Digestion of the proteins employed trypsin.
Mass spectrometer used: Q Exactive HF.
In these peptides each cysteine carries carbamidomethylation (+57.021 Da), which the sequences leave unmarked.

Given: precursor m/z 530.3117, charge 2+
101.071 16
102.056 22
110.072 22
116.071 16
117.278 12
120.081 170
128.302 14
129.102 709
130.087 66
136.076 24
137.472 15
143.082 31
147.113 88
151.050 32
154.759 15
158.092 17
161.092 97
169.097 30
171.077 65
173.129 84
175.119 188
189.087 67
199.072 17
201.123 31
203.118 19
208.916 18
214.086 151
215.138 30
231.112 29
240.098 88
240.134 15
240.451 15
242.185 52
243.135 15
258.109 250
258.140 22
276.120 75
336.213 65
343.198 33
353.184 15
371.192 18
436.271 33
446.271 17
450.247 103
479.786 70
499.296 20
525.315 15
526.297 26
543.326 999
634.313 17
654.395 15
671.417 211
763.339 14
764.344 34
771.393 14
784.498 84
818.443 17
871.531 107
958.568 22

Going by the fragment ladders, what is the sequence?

Precursor: m/z 530.3117; charge: 2+; neutral mass: 1058.609 Da.

y series read C-terminus first; origin at water plus a proton (19.018):
y1 175.119: +156.101 = R
y? 446.271: +271.152 = an unassigned stretch
y? 543.326: +97.055 = P
y? 671.417: +128.091 = K
y? 784.498: +113.081 = L/I
y? 871.531: +87.033 = S
y? 958.568: +87.037 = S
The last y ion falls 101.05 short of MH+, which corresponds to T

b series, N-terminal end first, starting from the mass of a proton (1.007):
b2 189.087: +188.080 = perhaps G + M, or S + T (order unknown)
b3 276.120: +87.033 = S

Combined: TSSLKP[271.152 Da]R. These steps give only the mass of each gap. Read L as L or I.

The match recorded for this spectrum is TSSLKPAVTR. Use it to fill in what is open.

AVT weighs 271.153, for the gap of 271.152.
The whole peptide comes to 1058.608 Da, against 1058.609 measured.

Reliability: firm
Peak labels:
158.092 y1-NH3+
161.092 a2+
169.097 int. PA
171.077 b2-H2O+
173.129 int. SL-CO
175.119 y1+
189.087 b2+
201.123 int. SL
242.185 int. LK
258.109 b3-H2O+
276.120 b3+
336.213 y6++
343.198 b7++
371.192 b4-H2O+
436.271 y8++
446.271 y4+
479.786 y9++
525.315 y5-H2O+
526.297 y5-NH3+
543.326 y5+
654.395 y6-NH3+
671.417 y6+
784.498 y7+
871.531 y8+
958.568 y9+